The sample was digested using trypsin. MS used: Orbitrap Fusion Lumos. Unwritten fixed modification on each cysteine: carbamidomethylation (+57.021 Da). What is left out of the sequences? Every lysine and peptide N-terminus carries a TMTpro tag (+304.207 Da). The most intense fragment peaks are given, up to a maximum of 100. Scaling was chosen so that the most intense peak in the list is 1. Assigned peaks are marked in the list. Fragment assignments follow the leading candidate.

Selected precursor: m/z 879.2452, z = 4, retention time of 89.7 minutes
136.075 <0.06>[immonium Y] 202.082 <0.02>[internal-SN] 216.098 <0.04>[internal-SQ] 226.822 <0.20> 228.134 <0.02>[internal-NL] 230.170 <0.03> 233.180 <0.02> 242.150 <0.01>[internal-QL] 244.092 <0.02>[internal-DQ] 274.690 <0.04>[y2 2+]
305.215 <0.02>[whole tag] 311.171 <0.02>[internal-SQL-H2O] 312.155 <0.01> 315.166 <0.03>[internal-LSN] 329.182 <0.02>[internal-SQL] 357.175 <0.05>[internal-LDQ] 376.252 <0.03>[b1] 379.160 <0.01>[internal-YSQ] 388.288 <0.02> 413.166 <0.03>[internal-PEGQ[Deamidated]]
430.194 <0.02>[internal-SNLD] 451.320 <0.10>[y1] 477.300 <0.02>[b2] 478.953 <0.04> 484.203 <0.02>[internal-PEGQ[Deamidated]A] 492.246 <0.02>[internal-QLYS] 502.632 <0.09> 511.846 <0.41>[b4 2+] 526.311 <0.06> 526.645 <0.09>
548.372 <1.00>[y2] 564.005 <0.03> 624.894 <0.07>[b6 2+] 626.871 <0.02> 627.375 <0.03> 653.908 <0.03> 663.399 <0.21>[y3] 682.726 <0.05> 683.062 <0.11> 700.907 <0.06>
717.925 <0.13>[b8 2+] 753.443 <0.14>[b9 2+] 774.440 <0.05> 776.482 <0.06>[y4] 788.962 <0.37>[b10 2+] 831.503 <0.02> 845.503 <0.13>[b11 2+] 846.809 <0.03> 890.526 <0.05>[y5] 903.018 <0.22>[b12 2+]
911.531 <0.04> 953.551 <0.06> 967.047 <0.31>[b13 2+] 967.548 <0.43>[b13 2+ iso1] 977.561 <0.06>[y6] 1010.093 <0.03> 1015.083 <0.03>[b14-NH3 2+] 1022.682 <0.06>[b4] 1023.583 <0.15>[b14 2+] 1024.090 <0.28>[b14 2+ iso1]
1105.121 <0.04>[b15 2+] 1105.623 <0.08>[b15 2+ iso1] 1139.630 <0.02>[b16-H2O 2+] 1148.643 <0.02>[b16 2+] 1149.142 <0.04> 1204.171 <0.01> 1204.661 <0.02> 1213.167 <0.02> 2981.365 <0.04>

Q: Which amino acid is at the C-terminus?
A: Lysine [K].

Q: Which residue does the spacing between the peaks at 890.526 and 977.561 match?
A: The gap equals 87.035 and corresponds to serine (S), which has a residue mass of 87.032.

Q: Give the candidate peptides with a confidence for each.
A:
#1 ATLKPEGQ[Deamidated]AALDQLYSQLSNLDPK (prob. 0.90)

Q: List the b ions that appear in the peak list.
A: b1, b2, b4, b6, b8, b9, b10, b11, b12, b13, b14, b15 and b16.